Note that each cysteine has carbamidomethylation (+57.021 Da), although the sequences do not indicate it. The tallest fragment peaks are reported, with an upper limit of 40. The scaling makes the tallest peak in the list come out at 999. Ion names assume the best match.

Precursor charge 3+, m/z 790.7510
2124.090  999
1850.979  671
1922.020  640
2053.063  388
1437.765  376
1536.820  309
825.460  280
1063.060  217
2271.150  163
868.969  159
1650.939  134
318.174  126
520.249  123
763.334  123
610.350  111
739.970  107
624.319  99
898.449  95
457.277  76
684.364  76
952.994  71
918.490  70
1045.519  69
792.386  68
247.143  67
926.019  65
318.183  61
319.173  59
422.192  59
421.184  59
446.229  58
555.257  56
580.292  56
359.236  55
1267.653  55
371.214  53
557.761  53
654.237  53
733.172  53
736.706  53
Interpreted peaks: 359.236 y3, 898.449 y7, 1267.653 y10, 1437.765 y12, 1536.820 y13, 825.460 y14(2+), 868.969 y15(2+), 1850.979 y16, 1922.020 y17, 2053.063 y18, 2124.090 y19, 2271.150 y20, 247.143 b2, 318.183 b3, 520.249 b5, 952.994 y17-NH3(2+)
Hits:
1. VFAMANSLVAVQIQHICEAIR (prob. 99%)
Modified residues: only the fixed ones
Intensity explained: 70%
Bonds covered: 12 of 20
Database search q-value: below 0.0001
Precursor neutral mass: 2369.231 Da
Residues the ladder does not order: A10-V11, Q12-Q14, H15-E18, A19-R21

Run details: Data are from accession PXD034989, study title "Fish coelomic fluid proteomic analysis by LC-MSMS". Proteins were digested with trypsin. The instrument in this experiment was timsTOF Pro.